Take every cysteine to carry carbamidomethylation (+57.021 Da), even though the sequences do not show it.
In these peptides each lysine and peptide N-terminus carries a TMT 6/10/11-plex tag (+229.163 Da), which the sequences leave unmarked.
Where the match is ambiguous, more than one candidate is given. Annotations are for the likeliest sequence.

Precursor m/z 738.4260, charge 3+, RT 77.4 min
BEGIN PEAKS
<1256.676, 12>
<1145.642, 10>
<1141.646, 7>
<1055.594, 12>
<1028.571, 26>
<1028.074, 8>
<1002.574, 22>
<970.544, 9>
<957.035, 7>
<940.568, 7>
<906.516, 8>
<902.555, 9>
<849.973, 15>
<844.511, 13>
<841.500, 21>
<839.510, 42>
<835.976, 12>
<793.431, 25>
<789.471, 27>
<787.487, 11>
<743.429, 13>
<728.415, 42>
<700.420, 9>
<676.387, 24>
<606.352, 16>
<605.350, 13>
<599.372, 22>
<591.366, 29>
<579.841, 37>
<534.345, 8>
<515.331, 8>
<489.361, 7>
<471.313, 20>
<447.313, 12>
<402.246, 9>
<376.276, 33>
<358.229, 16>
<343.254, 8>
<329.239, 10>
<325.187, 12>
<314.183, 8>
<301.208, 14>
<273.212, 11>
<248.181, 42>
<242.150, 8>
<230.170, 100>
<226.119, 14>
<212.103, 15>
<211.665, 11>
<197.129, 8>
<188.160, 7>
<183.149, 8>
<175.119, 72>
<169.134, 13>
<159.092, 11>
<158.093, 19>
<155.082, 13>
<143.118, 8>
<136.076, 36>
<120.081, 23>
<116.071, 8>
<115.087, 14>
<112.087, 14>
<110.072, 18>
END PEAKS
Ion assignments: 175.119 (y1 +R), 402.246 (y4 +AGV), 515.331 (y5 +L), 839.510 (y8 +PNL), 1002.574 (y9 +Y), 579.841 (y10^2+ +R), 743.429 (y13^2+ +LVD), 957.035 (y17^2+), 301.208 (b1 +A), 358.229 (b2 +G), 471.313 (b3 +L), 599.372 (b4 +Q), 728.415 (b5 +E), 841.500 (b6 +L), 940.568 (b7 +V), 1055.594 (b8 +D), 606.352 (b9^2+ +R), 793.431 (b12^2+ +YPN), 849.973 (b13^2+ +L), 906.516 (b14^2+ +L), 970.544 (b16^2+ +AG), 158.093 (y1-NH3), 314.183 (y3-NH3), 1141.646 (y10-NH3), 1256.676 (y11-NH3), 273.212 (a1), 700.420 (a5), 212.103 (internal PN), 242.150 (internal LQ), 325.187 (internal PNL), 112.087 (imm R-NH3), 136.076 (imm Y), 230.170 (intact tag)
Sequences that fit:
#1 AGLQELVDRYPNLLAGVR (prob. 0.99)
Modified residues: only the fixed ones
Elemental formula: C96[13C]4H166N27[15N]O28
Precursor neutral mass: 2212.256 Da

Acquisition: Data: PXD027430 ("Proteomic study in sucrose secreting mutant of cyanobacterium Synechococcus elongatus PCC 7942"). The sample was prepared from Synechococcus elongatus PCC 7942 = FACHB-805. Conditions of this sample: strain: PCC 7942. Proteolysis was carried out with trypsin. The mass spectrometer used for acquisition was Q Exactive HF.